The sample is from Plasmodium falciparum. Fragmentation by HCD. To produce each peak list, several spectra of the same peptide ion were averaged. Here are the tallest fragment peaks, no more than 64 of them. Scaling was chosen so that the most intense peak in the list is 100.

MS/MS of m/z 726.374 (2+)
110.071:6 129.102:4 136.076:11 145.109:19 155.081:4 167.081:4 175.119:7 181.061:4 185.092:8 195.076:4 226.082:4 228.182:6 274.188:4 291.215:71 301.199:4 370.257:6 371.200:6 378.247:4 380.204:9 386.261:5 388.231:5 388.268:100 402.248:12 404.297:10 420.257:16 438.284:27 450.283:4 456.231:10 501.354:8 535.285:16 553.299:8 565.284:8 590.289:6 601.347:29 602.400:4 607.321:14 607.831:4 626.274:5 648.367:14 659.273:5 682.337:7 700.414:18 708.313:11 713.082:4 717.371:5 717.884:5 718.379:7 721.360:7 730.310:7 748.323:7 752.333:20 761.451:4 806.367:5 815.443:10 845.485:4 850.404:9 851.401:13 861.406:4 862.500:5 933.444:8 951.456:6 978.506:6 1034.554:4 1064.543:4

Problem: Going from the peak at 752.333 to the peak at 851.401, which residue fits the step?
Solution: Gap of 99.068 observed, consistent with residue mass 99.068 for valine (V).

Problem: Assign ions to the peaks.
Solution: 291.215 = y1, 438.284 = y2, 601.347 = y3, 700.414 = y4, 815.443 = y5, 978.506 = y6, 752.333 = b5, 851.401 = b6, 274.188 = y1-NH3, 456.231 = b3-H2O, 717.371 = prec-H2O++, 136.076 = immonium Y, 145.109 = whole tag, 717.884 = prec-H2O++ M+1, 718.379 = prec-H2O++ M+2

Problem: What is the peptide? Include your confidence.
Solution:
- [iTRAQ4plex]-NNTYDVYFK[iTRAQ4plex]	99%

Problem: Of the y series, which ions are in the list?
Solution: y1, y2, y3, y4, y5 and y6.

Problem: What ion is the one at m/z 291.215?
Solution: The peak at m/z 291.215 is assigned to y1, which represents the last residue (K), charge 1+.

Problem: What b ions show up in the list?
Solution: b5 and b6.